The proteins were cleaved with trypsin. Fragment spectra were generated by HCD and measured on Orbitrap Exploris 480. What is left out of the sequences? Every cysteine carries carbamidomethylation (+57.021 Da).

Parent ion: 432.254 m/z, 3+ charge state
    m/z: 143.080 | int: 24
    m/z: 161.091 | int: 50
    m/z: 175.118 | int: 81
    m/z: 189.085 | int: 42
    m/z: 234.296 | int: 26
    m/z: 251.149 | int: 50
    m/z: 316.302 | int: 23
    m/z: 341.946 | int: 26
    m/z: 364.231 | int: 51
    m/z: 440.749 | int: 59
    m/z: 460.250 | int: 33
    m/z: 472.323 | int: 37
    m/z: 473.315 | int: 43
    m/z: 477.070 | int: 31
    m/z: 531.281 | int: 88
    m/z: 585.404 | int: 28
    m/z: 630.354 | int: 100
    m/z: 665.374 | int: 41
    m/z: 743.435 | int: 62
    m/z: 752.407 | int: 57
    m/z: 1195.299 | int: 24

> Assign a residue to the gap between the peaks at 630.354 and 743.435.
The spacing comes out at 113.081. That corresponds to leucine or isoleucine (L/I), residue mass 113.084.

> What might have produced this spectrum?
{"STLLHLVAGLDR": "firm, 99%"}

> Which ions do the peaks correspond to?
161.091 = a2, 175.118 = y1, 189.085 = b2, 251.149 = internal-LH, 364.231 = internal-LLH, 440.749 = y8^2, 460.250 = y4, 531.281 = y5, 630.354 = y6, 743.435 = y7

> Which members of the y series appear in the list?
y1, y4, y5, y6, y7 and y8.